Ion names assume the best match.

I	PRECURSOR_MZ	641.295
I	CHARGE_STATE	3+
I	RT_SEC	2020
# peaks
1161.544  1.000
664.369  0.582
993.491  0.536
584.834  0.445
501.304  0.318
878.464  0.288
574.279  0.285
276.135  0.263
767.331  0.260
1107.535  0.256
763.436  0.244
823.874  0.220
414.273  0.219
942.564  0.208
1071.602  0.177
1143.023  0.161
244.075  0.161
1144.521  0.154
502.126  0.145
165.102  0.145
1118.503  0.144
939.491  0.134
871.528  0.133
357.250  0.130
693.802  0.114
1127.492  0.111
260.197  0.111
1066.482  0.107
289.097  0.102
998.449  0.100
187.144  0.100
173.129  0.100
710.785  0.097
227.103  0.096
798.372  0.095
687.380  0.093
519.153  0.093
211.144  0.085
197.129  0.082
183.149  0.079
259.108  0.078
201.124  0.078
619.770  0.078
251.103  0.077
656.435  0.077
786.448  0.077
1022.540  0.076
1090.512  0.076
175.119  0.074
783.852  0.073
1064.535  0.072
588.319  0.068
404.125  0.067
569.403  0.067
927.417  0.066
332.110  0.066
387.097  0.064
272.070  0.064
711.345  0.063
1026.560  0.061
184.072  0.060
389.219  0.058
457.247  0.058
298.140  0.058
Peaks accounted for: 175.119 [y1 +R], 574.279 [y4 +PQC[Propionamide]], 711.345 [y5 +H], 798.372 [y6 +S], 927.417 [y7 +E], 998.449 [y8 +A], 1127.492 [y9 +E], 693.802 [y11 2+ +MQ], 767.331 [y12 2+ +F], 823.874 [y13 2+ +L], 276.135 [b2 +FQ], 389.219 [b3 +L], 619.770 [y10-NH3 2+], 259.108 [b2-NH3]
Possible sequences:
1) FQLFMQEAESHPQC[Propionamide]R (confidence 0.70)

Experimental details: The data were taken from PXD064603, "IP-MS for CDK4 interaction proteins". Origin (species): Homo sapiens. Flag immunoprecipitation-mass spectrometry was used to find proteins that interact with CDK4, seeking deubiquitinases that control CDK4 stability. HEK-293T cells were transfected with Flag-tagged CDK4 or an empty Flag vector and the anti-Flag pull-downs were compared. Recorded for this sample: strain: HEK-293T; material: cells; genotype: Flag empty vector; treatment: anti-Flag immunoprecipitation; time: 48 h after transfection; extract: Flag M2-agarose pull-down, SDS-PAGE. Cleaved with trypsin. Instrument: Orbitrap Fusion Lumos; fragmentation: HCD.